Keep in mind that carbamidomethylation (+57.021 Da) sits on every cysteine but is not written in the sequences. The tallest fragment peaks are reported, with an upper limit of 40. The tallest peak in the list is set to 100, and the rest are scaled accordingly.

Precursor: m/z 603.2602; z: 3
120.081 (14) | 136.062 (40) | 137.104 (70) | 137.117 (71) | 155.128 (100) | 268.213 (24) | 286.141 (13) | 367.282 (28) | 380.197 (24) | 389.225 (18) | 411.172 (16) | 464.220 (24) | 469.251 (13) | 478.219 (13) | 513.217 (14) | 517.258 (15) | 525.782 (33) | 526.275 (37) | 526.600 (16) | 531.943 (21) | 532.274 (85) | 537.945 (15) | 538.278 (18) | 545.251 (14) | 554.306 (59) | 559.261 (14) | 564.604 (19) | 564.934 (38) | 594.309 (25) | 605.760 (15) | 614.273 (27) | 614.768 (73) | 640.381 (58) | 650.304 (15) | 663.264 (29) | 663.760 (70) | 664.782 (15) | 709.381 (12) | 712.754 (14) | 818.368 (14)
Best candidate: QNS[+79.9663]LHGS[+79.9663]FHSADVLK[+8.0142]
Confidence: 0.99
Not ruled out: none in contention
Elemental formula: C65[13C]6H112N20[15N]2O29P2; Backbone bonds with an ion: 5 of 14; Order taken from the database: Q1-F8, S10-D12
Fragment annotation: 155.128 (y1), 137.117 (y1-H2O), 640.381 (y6), 526.275 (y10-H3PO4 2+ 13C), 525.782 (y10-H3PO4 2+), 367.282 (y3), 594.309 (y11-H3PO4 2+), 268.213 (y2), 389.225 (y7 2+), 120.081 (F immonium), 286.141 (int ADV)

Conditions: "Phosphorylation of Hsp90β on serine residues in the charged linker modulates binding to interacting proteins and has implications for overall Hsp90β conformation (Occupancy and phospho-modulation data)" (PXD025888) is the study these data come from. In terms of species, the sample is from Homo sapiens. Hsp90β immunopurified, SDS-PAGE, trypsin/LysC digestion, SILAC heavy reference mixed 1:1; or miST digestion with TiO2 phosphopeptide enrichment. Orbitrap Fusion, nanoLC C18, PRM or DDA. For these measurements the instrument was Orbitrap Fusion.